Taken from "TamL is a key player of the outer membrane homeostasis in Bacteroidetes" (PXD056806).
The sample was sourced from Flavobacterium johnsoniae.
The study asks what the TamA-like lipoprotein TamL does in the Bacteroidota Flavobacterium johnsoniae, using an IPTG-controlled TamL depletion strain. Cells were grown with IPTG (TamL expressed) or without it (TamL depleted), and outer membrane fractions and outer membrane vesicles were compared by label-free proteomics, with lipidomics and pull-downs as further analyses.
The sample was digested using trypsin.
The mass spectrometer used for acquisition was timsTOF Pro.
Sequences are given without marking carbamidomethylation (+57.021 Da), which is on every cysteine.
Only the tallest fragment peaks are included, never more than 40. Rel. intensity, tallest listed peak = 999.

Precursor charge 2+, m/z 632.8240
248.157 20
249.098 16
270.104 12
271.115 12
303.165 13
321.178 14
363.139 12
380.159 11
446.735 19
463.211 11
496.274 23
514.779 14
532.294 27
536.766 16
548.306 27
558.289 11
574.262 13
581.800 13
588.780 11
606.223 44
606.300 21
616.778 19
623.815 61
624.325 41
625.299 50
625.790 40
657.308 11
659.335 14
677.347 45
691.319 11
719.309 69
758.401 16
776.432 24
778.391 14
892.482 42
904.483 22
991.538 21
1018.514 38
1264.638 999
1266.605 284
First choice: DSAVSKAESAATK
Probability correct: 90%
Modified residues: none | Calculated monoisotopic mass: 1263.6307 Da | Precursor error: +2.2 ppm | Matched intensity: 58% | Bond coverage: 5 of 12 | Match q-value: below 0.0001 | Taxon: Flavobacterium johnsoniae | Precursor neutral mass: 1263.633 Da | Order not fixed by the main ion series: D1-A3, S5-K6, E8-A11, T12-K13
Ions assigned:
248.157 20 y2
249.098 16 ?
270.104 12 ?
271.115 12 ?
303.165 13 ?
321.178 14 ?
363.139 12 ?
380.159 11 ?
446.735 19 y9^2+
463.211 11 ?
496.274 23 y10^2+
514.779 14 ?
532.294 27 ?
536.766 16 ?
548.306 27 ?
558.289 11 ?
574.262 13 ?
581.800 13 ?
588.780 11 ?
606.223 44 ?
606.300 21 y6
616.778 19 ?
623.815 61 precursor-H2O^2+
624.325 41 ?
625.299 50 ?
625.790 40 ?
657.308 11 ?
659.335 14 b7
677.347 45 y7
691.319 11 ?
719.309 69 ?
758.401 16 ?
776.432 24 ?
778.391 14 ?
892.482 42 y9
904.483 22 ?
991.538 21 y10
1018.514 38 ?
1264.638 999 precursor
1266.605 284 ?